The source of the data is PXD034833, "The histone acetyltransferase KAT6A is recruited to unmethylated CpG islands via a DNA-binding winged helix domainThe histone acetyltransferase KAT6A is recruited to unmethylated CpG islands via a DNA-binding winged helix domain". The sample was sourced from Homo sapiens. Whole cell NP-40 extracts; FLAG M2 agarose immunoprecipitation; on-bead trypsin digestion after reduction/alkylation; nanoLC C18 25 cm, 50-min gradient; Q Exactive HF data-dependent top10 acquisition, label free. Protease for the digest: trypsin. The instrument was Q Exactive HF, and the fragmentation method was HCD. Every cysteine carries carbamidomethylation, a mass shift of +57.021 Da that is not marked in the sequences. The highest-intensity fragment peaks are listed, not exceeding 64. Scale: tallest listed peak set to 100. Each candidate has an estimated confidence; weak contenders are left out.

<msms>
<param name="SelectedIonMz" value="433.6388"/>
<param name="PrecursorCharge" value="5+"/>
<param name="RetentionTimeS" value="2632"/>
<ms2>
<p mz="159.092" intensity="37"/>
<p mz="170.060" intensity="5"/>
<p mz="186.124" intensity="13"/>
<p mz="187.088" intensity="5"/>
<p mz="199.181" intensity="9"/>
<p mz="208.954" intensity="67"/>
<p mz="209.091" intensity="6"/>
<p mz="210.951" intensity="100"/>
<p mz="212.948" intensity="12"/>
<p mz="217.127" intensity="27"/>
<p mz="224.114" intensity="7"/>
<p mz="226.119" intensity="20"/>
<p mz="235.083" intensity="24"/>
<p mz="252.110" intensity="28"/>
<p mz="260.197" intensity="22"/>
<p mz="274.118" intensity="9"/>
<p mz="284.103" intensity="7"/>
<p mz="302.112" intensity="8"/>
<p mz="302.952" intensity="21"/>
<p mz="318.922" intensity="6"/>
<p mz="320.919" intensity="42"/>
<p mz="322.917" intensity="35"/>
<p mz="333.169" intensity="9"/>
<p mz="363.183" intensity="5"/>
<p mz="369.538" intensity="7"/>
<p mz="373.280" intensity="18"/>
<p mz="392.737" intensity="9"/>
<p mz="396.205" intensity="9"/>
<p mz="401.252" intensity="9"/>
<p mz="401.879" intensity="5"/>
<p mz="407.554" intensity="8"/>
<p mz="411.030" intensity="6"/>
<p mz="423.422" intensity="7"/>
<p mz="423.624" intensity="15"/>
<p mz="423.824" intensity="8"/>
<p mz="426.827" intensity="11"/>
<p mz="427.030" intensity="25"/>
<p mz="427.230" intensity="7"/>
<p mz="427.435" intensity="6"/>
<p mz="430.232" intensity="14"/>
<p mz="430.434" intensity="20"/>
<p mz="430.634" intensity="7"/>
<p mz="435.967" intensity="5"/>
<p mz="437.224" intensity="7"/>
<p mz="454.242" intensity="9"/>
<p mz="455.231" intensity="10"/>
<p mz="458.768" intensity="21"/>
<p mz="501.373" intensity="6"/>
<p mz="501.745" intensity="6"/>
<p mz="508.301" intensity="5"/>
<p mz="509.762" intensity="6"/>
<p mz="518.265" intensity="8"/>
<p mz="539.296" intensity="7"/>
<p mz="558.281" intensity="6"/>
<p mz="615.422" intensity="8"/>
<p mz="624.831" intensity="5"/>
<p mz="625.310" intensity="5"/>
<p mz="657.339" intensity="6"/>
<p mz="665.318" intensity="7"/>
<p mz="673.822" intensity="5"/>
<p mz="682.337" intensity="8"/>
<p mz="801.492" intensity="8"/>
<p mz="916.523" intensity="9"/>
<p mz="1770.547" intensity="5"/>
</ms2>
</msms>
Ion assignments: y(2) (260.20) | y(3) (373.28) | y(4) (501.37) | y(5) (615.42) | y(6) (801.49) | y(6)++ (401.25) | y(7) (916.52) | y(7)++ (458.77) | y(8)++ (508.30) | b(2) (252.11) | b(4) (437.22) | b(6)++ (333.17) | b(8)++ (454.24) | b(9)++ (518.27) | b(11)++ (624.83) | b(12)++ (682.34) | b(12)+++ (455.23) | y(6)-NH3++ (392.74) | b(2)-NH3 (235.08) | b(9)-NH3++ (509.76) | b(12)-NH3++ (673.82) | a(2) (224.11) | precursor-NH3^5 (430.23) | Imm-W (159.09) | precursor-NH3^5 M+1 (430.43) | precursor-NH3^5 M+2 (430.63)
Putative IDs:
1. NHGKLDNKQNVDWNKLIK (almost certain, 99%)
Molecular formula: C95H154N30O28
Error: +1.3 ppm
Backbone bonds with an ion: 12 of 17
Source protein: Histone acetyltransferase KAT6A (KAT6A, Q92794)
Position in protein: 87-104
Taxon: Homo sapiens
Observed mass: 2163.158 Da
Residues the ladder does not order: N1-H2, G3-K4, L5-D6, N7-K8, I17-K18